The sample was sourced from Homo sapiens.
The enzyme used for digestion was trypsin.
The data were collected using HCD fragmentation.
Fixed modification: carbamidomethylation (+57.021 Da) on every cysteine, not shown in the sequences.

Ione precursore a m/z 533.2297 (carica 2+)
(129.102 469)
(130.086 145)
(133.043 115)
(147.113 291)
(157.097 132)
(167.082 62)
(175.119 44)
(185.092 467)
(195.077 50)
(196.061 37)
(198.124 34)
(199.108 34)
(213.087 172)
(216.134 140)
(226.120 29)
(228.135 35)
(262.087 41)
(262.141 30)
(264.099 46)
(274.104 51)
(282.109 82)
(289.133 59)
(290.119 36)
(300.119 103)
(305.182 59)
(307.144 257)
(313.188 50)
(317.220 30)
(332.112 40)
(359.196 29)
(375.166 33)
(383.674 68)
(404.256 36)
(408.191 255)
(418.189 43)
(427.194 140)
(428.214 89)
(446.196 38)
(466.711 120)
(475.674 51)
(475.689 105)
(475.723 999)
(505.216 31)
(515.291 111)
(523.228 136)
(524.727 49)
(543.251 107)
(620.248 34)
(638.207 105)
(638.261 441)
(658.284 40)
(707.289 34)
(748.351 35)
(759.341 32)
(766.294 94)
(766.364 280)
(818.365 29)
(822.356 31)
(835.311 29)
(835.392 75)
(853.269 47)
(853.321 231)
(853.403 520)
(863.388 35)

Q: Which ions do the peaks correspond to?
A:
147.113 y1 +K
307.144 y2 +C
408.191 y3 +T
383.674 y6²⁺ +KN(+0.98)D
427.194 y7²⁺ +S
213.087 b2 +DP
300.119 b3 +S
428.214 b4 +K
129.102 y1-H2O
130.086 y1-NH3
289.133 y2-H2O
290.119 y2-NH3
418.189 y7-H2O²⁺
466.711 y8-H2O²⁺
195.077 b2-H2O
282.109 b3-H2O
185.092 a2
198.124 internal SK-H2O
216.134 internal SK
262.087 internal TC
313.188 internal PSK
332.112 internal N(+0.98)DT
133.043 C(cam) immonium

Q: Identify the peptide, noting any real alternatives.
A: DPSKN(+0.98)DTCK [0.99]